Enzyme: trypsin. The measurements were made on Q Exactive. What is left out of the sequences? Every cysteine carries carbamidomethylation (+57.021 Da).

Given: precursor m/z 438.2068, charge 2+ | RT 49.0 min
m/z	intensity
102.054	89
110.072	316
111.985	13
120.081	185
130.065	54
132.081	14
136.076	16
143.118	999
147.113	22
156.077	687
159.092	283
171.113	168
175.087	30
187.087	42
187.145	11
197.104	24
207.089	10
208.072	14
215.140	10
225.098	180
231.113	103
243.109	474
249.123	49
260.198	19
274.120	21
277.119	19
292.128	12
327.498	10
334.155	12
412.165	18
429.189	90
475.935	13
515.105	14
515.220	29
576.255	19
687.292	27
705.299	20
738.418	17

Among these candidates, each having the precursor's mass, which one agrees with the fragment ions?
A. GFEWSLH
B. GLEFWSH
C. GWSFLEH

B, GLEFWSH.

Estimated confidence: 98%
Annotation: 110.072: imm. H, 120.081: imm. F, 143.118: a2, 156.077: y1, 159.092: imm. W, 171.113: b2, 225.098: y2-H2O, 243.109: y2, 249.123: EF-CO internal, 274.120: WS internal, 277.119: EF internal, 334.155: FW internal, 429.189: y3, 576.255: y4, 687.292: y5-H2O, 705.299: y5